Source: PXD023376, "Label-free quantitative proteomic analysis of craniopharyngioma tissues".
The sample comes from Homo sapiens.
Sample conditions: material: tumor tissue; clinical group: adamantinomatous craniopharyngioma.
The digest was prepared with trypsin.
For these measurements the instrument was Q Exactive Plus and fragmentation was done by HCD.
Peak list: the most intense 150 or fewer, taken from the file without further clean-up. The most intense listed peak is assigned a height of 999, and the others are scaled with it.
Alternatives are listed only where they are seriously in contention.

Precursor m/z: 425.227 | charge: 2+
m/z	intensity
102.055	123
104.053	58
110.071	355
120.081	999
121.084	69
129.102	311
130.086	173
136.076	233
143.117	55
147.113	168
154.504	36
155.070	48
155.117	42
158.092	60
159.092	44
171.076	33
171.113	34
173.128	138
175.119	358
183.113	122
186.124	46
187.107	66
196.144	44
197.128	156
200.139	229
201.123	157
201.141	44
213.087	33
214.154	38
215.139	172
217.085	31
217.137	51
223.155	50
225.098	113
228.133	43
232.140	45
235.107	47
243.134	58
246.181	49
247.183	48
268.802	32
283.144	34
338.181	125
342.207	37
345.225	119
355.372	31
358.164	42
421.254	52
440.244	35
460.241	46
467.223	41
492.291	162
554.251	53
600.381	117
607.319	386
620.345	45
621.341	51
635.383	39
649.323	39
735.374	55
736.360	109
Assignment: LEDFLGR
Chance of being right: 0.85
Other possibilities: EIDAFVR (0.10)
More than one sequence is compatible with the scan.
Chemical formula: C38H60N10O12; Calculated mass: 848.4392 Da; Share of listed intensity explained: 41%; Neutral mass: 848.439 Da; Order not fixed by the main ion series: none
Peak labels (top candidate): 102.055 imm. E, 120.081 imm. F, 121.084 imm. F iso1, 158.092 y(1)-NH3, 175.119 y(1), 215.139 a(2), 232.140 y(2), 243.134 b(2), 345.225 y(3), 358.164 b(3), 492.291 y(4), 607.319 y(5), 736.360 y(6)